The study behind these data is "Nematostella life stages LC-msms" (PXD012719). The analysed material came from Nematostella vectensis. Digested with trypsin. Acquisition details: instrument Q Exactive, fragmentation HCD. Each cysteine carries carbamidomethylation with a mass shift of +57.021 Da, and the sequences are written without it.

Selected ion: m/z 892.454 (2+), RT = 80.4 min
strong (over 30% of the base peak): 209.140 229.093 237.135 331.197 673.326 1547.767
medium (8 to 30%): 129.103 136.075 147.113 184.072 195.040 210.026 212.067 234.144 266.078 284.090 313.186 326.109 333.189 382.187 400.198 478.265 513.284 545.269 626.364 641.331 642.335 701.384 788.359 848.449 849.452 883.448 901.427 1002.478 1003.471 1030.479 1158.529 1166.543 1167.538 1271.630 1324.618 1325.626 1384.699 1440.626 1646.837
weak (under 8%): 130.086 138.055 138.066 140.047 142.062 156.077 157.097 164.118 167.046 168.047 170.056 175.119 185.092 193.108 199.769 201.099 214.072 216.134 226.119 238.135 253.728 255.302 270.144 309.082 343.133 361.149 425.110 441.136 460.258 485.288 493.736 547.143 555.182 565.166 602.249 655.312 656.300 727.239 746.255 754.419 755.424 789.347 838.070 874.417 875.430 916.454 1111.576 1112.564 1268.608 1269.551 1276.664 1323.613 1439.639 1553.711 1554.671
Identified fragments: y1 = 175.119, y3 = 333.189, y5 = 545.269, y6 = 673.326, y7 = 788.359, y8 = 901.427, y9 = 1030.479, y10 = 1158.529, y11 = 1271.630, y12 = 1384.699, y13 = 1547.767, y14 = 1646.837, b2 = 237.135, b3 = 400.198, b4 = 513.284, b5 = 626.364, b6 = 754.419, b9 = 1111.576, y6-H2O = 655.312, y6-NH3 = 656.300, b3-H2O = 382.187, a2 = 209.140, a4 = 485.288, precursor-H2O^2 = 883.448, int(QP) = 226.119, imm Y = 136.075
Candidate peptides:
* HVYILQELDQPDASR	0.99
PTMs: none; Chemical formula: C78H122N22O26; Monoisotopic mass: 1782.8901 Da; Bonds covered: 12 of 14; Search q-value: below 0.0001; Measured neutral mass: 1782.893 Da